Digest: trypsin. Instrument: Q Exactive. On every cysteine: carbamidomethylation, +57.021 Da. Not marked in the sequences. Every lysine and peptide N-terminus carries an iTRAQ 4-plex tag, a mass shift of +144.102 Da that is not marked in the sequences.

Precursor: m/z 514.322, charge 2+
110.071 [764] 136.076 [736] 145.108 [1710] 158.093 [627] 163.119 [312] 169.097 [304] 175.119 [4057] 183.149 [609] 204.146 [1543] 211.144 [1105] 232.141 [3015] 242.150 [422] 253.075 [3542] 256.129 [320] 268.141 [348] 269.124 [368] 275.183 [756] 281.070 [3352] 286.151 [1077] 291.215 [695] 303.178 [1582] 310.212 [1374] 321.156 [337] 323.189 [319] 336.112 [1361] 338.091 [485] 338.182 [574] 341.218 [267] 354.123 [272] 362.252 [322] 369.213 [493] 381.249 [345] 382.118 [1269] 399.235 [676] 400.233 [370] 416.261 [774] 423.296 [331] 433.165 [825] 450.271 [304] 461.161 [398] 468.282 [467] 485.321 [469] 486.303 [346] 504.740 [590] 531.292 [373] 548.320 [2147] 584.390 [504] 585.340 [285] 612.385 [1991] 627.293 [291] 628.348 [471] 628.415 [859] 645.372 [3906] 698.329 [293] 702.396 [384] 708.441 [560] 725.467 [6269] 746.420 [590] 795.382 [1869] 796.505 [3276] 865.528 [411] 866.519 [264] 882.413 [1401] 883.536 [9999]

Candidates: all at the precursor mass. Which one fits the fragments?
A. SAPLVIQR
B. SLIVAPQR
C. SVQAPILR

A, peptide SAPLVIQR. Matching the b and y ions to the spectrum gives 9 for A, 7 for B and 3 for C.

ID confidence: 99%
Annotation:
- 145.11: tag ion
- 158.09: y1-NH3
- 175.12: y1
- 204.15: a1
- 232.14: b1
- 275.18: a2
- 286.15: y2-NH3
- 303.18: b2
- 310.21: internal-PLV
- 341.22: internal-VIQ
- 381.25: internal-APLV
- 399.24: y3-NH3
- 400.23: b3
- 416.26: y3
- 423.30: internal-PLVI
- 584.39: a5
- 612.39: b5
- 628.42: y5
- 708.44: y6-NH3
- 725.47: b6
- 796.51: y7